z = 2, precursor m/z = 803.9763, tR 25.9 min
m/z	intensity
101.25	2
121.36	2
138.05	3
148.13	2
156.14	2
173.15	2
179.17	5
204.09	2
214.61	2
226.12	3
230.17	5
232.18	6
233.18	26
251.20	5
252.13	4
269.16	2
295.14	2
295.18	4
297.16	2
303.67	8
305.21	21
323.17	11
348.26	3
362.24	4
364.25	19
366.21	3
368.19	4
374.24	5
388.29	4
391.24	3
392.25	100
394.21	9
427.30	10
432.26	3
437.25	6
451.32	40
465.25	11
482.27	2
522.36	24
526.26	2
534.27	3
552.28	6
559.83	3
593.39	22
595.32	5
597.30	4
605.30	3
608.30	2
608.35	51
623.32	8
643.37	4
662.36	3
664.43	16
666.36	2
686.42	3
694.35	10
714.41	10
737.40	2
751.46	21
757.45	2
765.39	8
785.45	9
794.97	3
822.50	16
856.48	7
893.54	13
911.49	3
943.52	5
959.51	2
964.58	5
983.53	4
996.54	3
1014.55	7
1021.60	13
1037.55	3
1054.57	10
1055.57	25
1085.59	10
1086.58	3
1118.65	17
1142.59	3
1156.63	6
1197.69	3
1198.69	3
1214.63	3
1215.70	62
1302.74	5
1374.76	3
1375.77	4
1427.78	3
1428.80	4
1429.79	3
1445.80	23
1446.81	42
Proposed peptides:
* (tmtpro)-SPPGAAASAAAK(tmtpro) (confidence 0.99)
Explained intensity: 64%
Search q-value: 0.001
Protein's organism: Homo sapiens
Measured neutral mass: 1605.938 Da
Fragment matches:
226.12  int(PGA)
252.13  int(PPG)
297.16  int(PGAA)
305.21  intact tag
323.17  int(PPGA)
364.25  a1
368.19  int(PGAAA)
392.25  b1
394.21  int(PPGAA)
451.32  y1
465.25  int(PPGAAA)
522.36  y2
559.83  y10(2+)
593.39  y3
608.35  y11(2+)
643.37  b4
664.43  y4
686.42  a5
714.41  b5
751.46  y5
757.45  a6
785.45  b6
794.97  p-H2O(2+)
822.50  y6
856.48  b7
893.54  y7
943.52  b8
964.58  y8
996.54  b9-H2O
1014.55  b9
1021.60  y9
1085.59  b10
1118.65  y10
1156.63  b11
1197.69  y11-H2O
1198.69  y11-H2O+i
1215.70  y11

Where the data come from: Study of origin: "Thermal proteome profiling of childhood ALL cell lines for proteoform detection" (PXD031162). Organism(s): Homo sapiens. Sample details: material: cells; health: childhood B cell precursor acute lymphoblastic leukemia; extract: soluble protein after heat treatment; fraction: 56. Digestion: trypsin. Peptides were fragmented with HCD and the spectra were recorded on Q Exactive HF.